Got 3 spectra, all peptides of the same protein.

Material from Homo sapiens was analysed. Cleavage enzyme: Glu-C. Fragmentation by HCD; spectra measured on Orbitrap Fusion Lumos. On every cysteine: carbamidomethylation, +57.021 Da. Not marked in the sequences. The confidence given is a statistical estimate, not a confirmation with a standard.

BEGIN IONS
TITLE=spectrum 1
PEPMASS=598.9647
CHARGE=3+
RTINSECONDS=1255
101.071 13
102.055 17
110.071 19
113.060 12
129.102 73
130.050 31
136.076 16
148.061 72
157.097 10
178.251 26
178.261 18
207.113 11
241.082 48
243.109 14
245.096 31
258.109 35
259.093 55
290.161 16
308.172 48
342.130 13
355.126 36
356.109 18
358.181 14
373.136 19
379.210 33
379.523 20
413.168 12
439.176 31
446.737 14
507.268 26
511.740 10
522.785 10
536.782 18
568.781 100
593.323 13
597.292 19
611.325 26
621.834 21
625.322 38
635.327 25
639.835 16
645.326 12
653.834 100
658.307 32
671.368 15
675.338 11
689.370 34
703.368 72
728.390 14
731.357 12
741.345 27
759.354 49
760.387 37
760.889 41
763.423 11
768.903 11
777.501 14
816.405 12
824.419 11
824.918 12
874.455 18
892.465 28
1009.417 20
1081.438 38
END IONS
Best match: GIHAQQKEPM[Oxidation]IGVNQE
Probability: 99%
Lower-ranked matches: none found
Matched peaks:
Imm-Q: 101.071
Imm-E: 102.055
Imm-H: 110.071
int(GV-CO): 129.102
y1-H2O: 130.050
y1: 148.061
int(GV): 157.097
int(NQ): 243.109
int(PM[Oxidation]): 245.096
y2-H2O: 258.109
y2-NH3: 259.093
b3-H2O: 290.161
b3: 308.172
int(PM[Oxidation]I): 358.181
y3-NH3: 373.136
b4: 379.210
b8^2: 446.737
b5: 507.268
b10^2: 568.781
b11^2: 625.322
b6: 635.327
b12-NH3^2: 645.326
b12^2: 653.834
b13^2: 703.368
b14^2: 760.387
b14^2 isotope: 760.889
b7: 763.423
b15^2: 824.419
b15^2 isotope: 824.918
b8-H2O: 874.455
b8: 892.465

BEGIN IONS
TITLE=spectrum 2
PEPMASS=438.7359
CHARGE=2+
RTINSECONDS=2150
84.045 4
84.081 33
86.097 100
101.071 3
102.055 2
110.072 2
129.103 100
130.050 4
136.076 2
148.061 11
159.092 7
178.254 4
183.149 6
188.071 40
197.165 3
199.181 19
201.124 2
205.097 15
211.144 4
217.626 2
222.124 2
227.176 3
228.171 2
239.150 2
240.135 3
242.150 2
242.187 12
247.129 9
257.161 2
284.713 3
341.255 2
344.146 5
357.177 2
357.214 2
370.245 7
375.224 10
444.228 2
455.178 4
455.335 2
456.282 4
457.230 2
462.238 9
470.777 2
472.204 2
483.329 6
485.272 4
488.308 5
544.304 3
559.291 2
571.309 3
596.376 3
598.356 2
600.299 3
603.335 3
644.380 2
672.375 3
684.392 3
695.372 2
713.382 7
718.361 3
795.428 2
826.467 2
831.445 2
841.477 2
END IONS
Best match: KTTMPLW
Probability: 85%
Lower-ranked matches: none found
Matched peaks:
Imm-K-NH3: 84.081
Imm-L/I: 86.097
Imm-W: 159.092
y1: 205.097
b4-H2O: 444.228
b4: 462.238
b5: 559.291
a6: 644.380
b6: 672.375

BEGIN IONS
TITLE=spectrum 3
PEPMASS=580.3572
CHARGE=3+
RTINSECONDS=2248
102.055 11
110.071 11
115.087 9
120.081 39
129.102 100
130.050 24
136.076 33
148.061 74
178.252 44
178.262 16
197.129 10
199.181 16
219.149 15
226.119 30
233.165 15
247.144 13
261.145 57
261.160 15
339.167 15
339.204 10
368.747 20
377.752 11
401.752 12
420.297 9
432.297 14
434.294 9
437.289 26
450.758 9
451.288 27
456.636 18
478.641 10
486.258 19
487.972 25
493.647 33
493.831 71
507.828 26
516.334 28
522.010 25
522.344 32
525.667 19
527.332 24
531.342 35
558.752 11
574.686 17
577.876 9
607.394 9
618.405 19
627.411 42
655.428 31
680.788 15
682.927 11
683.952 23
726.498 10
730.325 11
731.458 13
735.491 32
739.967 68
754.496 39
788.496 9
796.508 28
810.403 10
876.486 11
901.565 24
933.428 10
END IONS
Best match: [Gln->pyro-Glu]-QLLRLKKYKVPQLE
Probability: 99%
Lower-ranked matches: none found
Matched peaks:
Imm-E: 102.055
y1-H2O: 130.050
Imm-Y: 136.076
y1: 148.061
a2: 197.129
y2: 261.145
int(PQL): 339.204
b7^2: 432.297
y4: 486.258
prec-NH3^3: 574.686
b9^2: 577.876
b5: 607.394
b10-H2O^2: 618.405
b10^2: 627.411
b12-NH3^2: 731.458
b6: 735.491
b12^2: 739.967
b13^2: 796.508
y7: 876.486

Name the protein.
Alpha-S1-casein (CSN1S1, P02662, Bos taurus).

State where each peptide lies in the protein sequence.
QLLRLKKYKVPQLE (112-125), GIHAQQKEPMIGVNQE (141-156), KTTMPLW (208-214).

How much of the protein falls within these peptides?
They account for 37 of the protein's 214 residues (17%).